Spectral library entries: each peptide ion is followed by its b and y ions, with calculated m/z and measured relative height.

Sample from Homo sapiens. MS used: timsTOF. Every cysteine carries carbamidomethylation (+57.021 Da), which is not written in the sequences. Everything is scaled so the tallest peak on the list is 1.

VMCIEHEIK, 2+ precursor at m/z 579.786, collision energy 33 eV
231.116 0.209 (b2)
260.197 0.341 (y2)
389.239 0.458 (y3)
391.147 0.295 (b3)
504.231 0.097 (b4)
526.298 0.521 (y4)
655.341 0.854 (y5)
768.425 0.859 (y6)
770.332 0.143 (b6)
899.375 0.149 (b7)
928.456 1.000 (y7)
1012.459 0.100 (b8)
1059.496 0.364 (y8)

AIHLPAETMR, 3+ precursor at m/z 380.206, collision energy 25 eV
306.159 0.978 (y2)
322.187 0.489 (b3)
407.207 1.000 (y3)
435.271 0.848 (b4)
532.324 0.413 (b5)
536.250 0.609 (y4)
607.287 0.652 (y5)
704.340 0.402 (y6)

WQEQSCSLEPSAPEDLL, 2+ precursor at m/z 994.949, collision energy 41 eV
245.186 0.387 (y2)
360.213 0.335 (y3)
572.246 0.184 (b4)
586.308 0.778 (y5)
657.345 0.151 (y6)
841.430 0.274 (y8)
906.341 0.165 (b7)
970.473 0.396 (y9)
1019.425 0.335 (b8)
1083.557 0.349 (y10)
1148.468 1.000 (b9)
1332.552 0.208 (b11)
1403.590 0.160 (b12)
1417.651 0.179 (y13)

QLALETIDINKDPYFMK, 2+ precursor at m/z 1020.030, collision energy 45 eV
242.150 0.606 (b2)
278.153 0.491 (y2)
313.187 0.806 (b3)
425.222 0.273 (y3)
426.271 0.709 (b4)
555.314 0.418 (b5)
588.285 0.315 (y4)
656.361 0.176 (b6)
685.338 1.000 (y5)
800.365 0.394 (y6)
884.472 0.424 (b8)
928.460 0.751 (y7)
1042.503 0.594 (y8)
1155.587 0.406 (y9)
1270.614 0.176 (y10)
1354.721 0.255 (b12)
1451.774 0.218 (b13)

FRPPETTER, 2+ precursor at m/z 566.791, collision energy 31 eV
304.177 0.290 (b2)
506.257 0.434 (y4)
627.325 0.701 (b5)
635.299 0.191 (y5)
728.373 0.164 (b6)
732.352 0.188 (y6)
829.405 1.000 (y7)
829.420 0.247 (b7)
958.463 0.092 (b8)
985.506 0.128 (y8)

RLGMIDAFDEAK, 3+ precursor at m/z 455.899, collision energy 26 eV
270.192 0.361 (b2)
327.214 0.683 (b3)
347.193 0.133 (y3)
458.254 0.708 (b4)
462.219 0.322 (y4)
510.253 0.485 (b9^2)
571.338 0.485 (b5)
609.288 0.820 (y5)
610.292 0.197 (b11^2)
680.325 0.296 (y6)
686.365 1.000 (b6)
757.403 0.391 (b7)
795.352 0.318 (y7)
908.436 0.155 (y8)

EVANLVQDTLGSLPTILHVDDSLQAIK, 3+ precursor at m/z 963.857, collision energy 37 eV
229.118 0.259 (b2)
414.198 0.332 (b4)
527.282 0.282 (b5)
619.841 0.386 (y11^2)
626.351 0.313 (b6)
659.409 0.112 (y6)
754.409 0.208 (b7)
775.433 1.000 (y14^2)
869.436 0.189 (b8)
875.491 0.487 (y16^2)
889.463 0.259 (y8)
904.002 0.386 (y17^2)
970.484 0.170 (b9)
1011.068 0.274 (y19^2)
1068.581 0.158 (y20^2)
1083.568 0.216 (b10)
1125.590 0.120 (y10)
1132.610 0.406 (y21^2)
1140.589 0.274 (b11)
1182.145 0.463 (y22^2)
1238.687 0.174 (y23^2)
1315.687 0.216 (b25^2)
1340.706 0.216 (b13)
1549.858 0.178 (y14)

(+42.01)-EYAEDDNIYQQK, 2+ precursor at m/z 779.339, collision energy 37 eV
275.171 0.497 (y2)
335.124 0.197 (b2)
403.230 0.483 (y3)
406.161 0.626 (b3)
535.203 0.660 (b4)
566.293 1.000 (y4)
650.230 0.374 (b5)
679.377 0.680 (y5)
765.257 0.538 (b6)
793.420 0.340 (y6)
879.300 0.510 (b7)
908.447 0.551 (y7)
992.384 0.456 (b8)
1023.474 0.286 (y8)
1152.517 0.456 (y9)
1155.448 0.517 (b9)
1223.554 0.551 (y10)
1386.617 0.381 (y11)

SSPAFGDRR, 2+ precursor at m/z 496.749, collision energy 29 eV
272.124 0.205 (b3)
331.220 0.644 (y2)
343.161 0.226 (b4)
446.247 0.205 (y3)
490.230 0.246 (b5)
503.268 0.297 (y4)
650.337 0.208 (y5)
662.278 1.000 (b7)
721.374 0.126 (y6)
818.379 0.164 (b8)
818.427 0.182 (y7)